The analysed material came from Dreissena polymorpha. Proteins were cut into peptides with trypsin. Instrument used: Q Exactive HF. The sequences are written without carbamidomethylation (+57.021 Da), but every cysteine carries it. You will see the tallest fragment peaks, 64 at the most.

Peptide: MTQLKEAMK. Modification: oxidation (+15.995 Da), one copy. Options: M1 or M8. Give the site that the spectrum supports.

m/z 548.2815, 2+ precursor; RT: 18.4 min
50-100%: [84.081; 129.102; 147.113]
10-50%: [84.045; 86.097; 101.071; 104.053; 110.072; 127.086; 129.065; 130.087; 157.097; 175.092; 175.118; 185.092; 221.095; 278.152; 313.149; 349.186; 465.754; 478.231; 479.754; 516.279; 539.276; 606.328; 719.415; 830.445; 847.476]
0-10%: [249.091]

There is a fit between y3+ at 349.186, y5+ at 606.328 and y6+ at 719.415 and M1, and none between y3+ at 349.186, y5+ at 606.328 and y6+ at 719.415 and M8. The modification resides on M1; written in full, M[Oxidation]TQLKEAMK.

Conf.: confident
Marked peaks: 147.113 = y1+ | 278.152 = y2+ | 349.186 = y3+ | 478.231 = y4+ | 606.328 = y5+ | 719.415 = y6+ | 847.476 = y7+ | 249.091 = b2+ | 129.102 = y1-H2O+ | 130.087 = y1-NH3+ | 830.445 = y7-NH3+ | 465.754 = y8-H2O++ | 185.092 = b2-CH4SO+ | 313.149 = b3-CH4SO+ | 221.095 = a2+ | 516.279 = prec-CH4SO++ | 539.276 = prec-H2O++ | 84.045 = Imm-E-H2O | 84.081 = Imm-K-NH3 | 86.097 = Imm-L/I | 101.071 = Imm-Q | 104.053 = Imm-M